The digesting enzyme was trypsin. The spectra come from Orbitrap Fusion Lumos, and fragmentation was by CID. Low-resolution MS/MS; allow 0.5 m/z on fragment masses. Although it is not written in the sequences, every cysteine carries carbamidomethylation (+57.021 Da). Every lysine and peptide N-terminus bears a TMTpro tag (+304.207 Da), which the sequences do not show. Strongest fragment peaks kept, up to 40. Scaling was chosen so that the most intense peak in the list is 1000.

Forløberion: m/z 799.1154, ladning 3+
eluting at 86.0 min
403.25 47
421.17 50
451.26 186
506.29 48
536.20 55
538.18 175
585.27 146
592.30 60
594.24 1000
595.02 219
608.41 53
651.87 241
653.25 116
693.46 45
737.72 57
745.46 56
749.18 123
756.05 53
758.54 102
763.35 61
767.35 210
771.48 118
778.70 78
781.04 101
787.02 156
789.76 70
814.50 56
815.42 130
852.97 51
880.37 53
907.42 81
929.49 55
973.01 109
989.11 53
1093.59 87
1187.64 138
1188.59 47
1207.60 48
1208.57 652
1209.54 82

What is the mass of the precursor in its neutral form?
First m/z − 1.00728, then × 3: 2394.324 Da.

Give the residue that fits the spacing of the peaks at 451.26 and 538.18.
The two peaks differ by 86.92; this matches serine (S), residue mass 87.03.

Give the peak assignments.
  451.26 y1
  538.18 y2
  767.35 y5
  880.37 y6
  1187.64 y9
  594.24 y9(2+)
  651.87 y10(2+)
  592.30 b3
  907.42 b6
  1093.59 b7
  1208.57 b8
  653.25 b9(2+)
  758.54 b11(2+)
  815.42 b12(2+)
  929.49 b15(2+)
  973.01 b16(2+)
  585.27 y9-18(2+)
  1188.59 y9 isotope
  1209.54 b8 isotope

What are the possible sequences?
TSVTLTWDPPLLDGGSK
Estimated probability: 0.99

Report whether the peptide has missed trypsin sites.
The peptide contains none.